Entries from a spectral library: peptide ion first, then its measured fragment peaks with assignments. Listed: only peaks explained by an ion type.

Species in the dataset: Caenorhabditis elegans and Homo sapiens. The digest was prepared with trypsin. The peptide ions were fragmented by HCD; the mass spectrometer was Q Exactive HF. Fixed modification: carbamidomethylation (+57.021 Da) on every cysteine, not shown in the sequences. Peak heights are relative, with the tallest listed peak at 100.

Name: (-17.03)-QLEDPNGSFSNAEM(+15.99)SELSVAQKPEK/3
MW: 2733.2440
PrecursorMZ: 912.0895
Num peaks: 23
197.128 70 a2
199.107 14 internal-PE-CO
201.123 12 internal-LS
212.103 61 internal-PN
225.123 28 b2
227.066 34 internal-ED-H2O
227.103 16 internal-PE
245.076 39 internal-ED
269.123 19 internal-PNG
327.130 12 internal-DPN
354.168 13 b3
355.200 14 y3-H2O
373.208 100 y3
469.193 20 b4
501.302 26 y4
700.395 55 y6
799.463 33 y7
882.424 18 y16++
886.498 64 y8
999.591 24 y9
1027.988 34 y19++
1133.532 17 y21++
1215.656 19 y11
Reliability: confident, 99%

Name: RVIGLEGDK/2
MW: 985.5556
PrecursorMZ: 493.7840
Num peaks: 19
72.081 27 imm. V
84.044 14 imm. E-H2O
84.081 60 imm. K-NH3
86.096 100 imm. L/I
88.039 12 imm. D
102.055 19 imm. E
112.086 5 imm. R-NH3
129.102 57 y1-H2O
130.086 48 y1-NH3
147.113 68 y1
262.139 9 y2
319.161 16 y3
448.200 5 y4
511.369 8 a5
539.365 10 b5
618.310 7 y6
640.417 5 a6
668.407 11 b6
840.455 12 b8
Reliability: confident, 99%